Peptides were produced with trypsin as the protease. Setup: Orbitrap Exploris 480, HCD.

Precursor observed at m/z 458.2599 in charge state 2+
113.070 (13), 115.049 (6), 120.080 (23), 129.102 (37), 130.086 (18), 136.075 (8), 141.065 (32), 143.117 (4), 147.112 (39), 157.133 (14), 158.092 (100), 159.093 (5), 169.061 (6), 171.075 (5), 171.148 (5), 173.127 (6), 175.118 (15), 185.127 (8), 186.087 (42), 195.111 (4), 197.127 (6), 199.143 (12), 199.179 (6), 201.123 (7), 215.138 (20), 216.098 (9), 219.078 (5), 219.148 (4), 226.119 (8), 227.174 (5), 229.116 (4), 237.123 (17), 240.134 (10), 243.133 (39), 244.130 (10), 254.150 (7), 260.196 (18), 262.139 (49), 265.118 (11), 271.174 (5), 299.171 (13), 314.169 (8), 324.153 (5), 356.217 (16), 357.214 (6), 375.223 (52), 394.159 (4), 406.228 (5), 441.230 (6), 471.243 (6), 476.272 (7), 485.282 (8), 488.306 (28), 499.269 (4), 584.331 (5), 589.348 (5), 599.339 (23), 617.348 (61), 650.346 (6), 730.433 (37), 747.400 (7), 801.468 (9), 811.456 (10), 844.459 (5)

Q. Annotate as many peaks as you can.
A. y1 +K at 147.11; y2 +D at 262.14; y3 +L at 375.22; y4 +I at 488.31; y5 +E at 617.35; y6 +I at 730.43; y7 +A at 801.47; b2 +NA at 186.09; b3 +I at 299.17; y1-H2O at 129.10; y1-NH3 at 130.09; y2-H2O at 244.13; y3-H2O at 357.21; y5-H2O at 599.34; b2-NH3 at 169.06; a2 at 158.09; a3 at 271.17; int(AI-CO) at 157.13; int(AI) at 185.13; int(IL-CO) at 199.18; int(LD-CO) at 201.12; int(IE-CO) at 215.14; int(IL) at 227.17; int(LD) at 229.12; int(IE) at 243.13; int(AIE) at 314.17; int(IEI) at 356.22; int(EILD) at 471.24

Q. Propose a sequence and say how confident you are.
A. NAIEILDK (99%)